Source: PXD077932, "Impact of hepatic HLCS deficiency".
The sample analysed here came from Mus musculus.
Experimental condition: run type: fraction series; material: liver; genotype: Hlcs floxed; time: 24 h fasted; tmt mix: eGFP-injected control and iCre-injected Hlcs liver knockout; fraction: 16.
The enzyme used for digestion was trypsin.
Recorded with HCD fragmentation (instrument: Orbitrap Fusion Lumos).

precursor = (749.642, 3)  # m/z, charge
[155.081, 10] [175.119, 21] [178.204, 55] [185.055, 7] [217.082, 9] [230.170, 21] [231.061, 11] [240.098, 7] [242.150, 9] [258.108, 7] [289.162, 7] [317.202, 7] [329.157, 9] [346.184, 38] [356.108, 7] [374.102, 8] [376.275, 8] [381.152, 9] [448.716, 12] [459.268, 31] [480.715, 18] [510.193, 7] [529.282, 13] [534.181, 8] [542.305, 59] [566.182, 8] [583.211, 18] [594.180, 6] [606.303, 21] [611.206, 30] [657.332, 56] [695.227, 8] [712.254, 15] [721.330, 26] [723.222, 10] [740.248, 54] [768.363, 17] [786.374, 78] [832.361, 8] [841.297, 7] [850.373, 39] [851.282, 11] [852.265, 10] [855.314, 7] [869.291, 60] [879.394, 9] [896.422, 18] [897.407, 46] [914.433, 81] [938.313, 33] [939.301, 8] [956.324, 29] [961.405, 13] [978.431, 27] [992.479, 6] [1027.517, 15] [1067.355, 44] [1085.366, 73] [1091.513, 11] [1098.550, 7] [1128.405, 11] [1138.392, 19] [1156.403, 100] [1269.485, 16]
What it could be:
1. DDENHEESEALQEDM[Oxidation]LGNR (99%)
PTMs: oxidation on M15 | Chemical formula: C87H135N27O41S | Monoisotopic mass: 2245.9029 Da | Bonds covered: 15 of 18 | Species: Mus musculus
Peak assignments: b10+ 1156.403, y8-CH4SO+ 914.433, y7-CH4SO+ 786.374, b9+ 1085.366, b7+ 869.291, y5-CH4SO+ 542.305, y6-CH4SO+ 657.332, b6+ 740.248, b9-H2O+ 1067.355, y7+ 850.373, y3+ 346.184, b8-H2O+ 938.313, y4+ 459.268, b5+ 611.206, b8+ 956.324, y8+ 978.431, y6+ 721.330, y1+ 175.119, y5+ 606.303, b10-H2O+ 1138.392, y8-H2O++ 480.715, a5+ 583.211, b11+ 1269.485, y9-CH4SO+ 1027.517, a6+ 712.254, y8-NH3+ 961.405, b2+ 231.061, y9+ 1091.513, a10+ 1128.405, b7-H2O+ 851.282, b6-NH3+ 723.222, b7-NH3+ 852.265, y3-NH3+ 329.157, int ES 217.082, int ENH 381.152, int LQ 242.150, b9-H2O++ 534.181, b8-NH3+ 939.301, y7-H2O+ 832.361, y10-CH4SO+ 1098.550, a7+ 841.297, int QE-H2O 240.098, y2+ 289.162, int ENHE 510.193, int QE 258.108, b5-NH3+ 594.180